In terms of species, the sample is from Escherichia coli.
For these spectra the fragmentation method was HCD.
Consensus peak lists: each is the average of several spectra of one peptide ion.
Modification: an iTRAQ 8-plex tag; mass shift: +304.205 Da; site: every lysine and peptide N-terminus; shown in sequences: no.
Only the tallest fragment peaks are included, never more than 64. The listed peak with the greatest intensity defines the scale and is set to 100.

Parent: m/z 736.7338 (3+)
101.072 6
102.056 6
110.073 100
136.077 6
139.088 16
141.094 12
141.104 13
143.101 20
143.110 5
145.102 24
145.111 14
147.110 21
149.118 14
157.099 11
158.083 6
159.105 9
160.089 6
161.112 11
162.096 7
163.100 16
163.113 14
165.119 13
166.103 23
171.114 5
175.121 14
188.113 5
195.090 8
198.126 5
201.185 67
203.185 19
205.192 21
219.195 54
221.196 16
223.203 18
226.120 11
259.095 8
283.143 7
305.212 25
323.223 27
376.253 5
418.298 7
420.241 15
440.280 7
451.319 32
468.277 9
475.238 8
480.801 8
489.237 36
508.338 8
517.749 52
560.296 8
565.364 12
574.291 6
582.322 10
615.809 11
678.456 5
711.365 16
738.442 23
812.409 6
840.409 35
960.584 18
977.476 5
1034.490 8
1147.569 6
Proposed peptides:
* YNEEHGITPQGLNK: high, 99%
Theoretical neutral mass: 2207.1796 Da; Explained intensity: 40%; Source protein: UvrABC system protein B (uvrB, P0A8F8); Residues: 578-591; Protein's organism: Escherichia coli; Order not fixed by the main ion series: P9-L12
Annotation: 101.072 = immonium Q | 102.056 = immonium E | 110.073 = immonium H | 136.077 = immonium Y | 283.143 = int(PQG) | 305.212 = cleaved tag | 440.280 = a1 | 451.319 = y1 | 468.277 = b1 | 489.237 = b5^2 | 517.749 = b6^2 | 565.364 = y2 | 574.291 = b7^2 | 582.322 = b2 | 615.809 = b8-H2O^2 | 711.365 = b3 | 812.409 = a4 | 840.409 = b4 | 960.584 = y6 | 977.476 = b5 | 1034.490 = b6 | 1147.569 = b7